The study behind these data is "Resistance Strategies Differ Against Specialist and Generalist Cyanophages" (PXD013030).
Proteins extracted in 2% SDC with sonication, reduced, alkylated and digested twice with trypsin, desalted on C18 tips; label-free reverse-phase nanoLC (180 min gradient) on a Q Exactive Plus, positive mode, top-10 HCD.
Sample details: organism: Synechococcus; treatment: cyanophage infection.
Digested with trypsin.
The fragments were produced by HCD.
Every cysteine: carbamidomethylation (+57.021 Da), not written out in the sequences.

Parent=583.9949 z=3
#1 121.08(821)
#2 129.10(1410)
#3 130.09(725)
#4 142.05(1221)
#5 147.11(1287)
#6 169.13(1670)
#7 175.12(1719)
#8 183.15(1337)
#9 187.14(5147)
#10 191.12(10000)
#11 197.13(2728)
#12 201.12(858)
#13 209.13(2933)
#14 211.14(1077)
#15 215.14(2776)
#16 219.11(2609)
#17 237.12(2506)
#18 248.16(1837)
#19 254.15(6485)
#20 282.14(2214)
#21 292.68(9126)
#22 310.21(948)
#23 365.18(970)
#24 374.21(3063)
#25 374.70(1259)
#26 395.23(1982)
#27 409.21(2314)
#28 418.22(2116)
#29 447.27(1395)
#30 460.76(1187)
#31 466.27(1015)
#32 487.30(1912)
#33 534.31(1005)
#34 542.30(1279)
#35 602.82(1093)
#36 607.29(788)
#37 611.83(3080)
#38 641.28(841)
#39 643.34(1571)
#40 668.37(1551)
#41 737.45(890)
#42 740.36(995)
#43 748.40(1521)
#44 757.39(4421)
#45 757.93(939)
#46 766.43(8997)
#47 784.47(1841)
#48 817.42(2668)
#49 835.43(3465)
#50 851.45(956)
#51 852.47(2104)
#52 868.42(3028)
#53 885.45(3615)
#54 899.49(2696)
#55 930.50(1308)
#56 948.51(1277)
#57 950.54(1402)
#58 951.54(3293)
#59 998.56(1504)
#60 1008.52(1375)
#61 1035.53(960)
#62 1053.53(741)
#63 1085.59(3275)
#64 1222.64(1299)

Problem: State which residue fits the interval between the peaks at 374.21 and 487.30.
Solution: The spacing comes out at 113.09. That corresponds to leucine or isoleucine (L/I), residue mass 113.08.

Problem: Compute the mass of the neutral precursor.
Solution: 1748.963 Da. Working: subtract the proton mass 1.00728 from the m/z, then multiply by 3.

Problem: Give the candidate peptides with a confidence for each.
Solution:
1) AFPVIHSVDSLPLAQR (near certain, 99%)

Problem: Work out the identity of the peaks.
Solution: y1 (175.12) | y3 (374.21) | y4 (487.30) | y5²⁺ (292.68) | y7 (784.47) | y8 (899.49) | y9 (998.56) | y10 (1085.59) | y11²⁺ (611.83) | y12²⁺ (668.37) | y14²⁺ (766.43) | b2 (219.11) | b10 (1053.53) | y11-H2O²⁺ (602.82) | y14-NH3²⁺ (757.93) | b10-H2O (1035.53) | a2 (191.12) | int(PVI) (310.21) | int(PVIH) (447.27)

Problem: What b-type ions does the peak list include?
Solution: b2 and b10.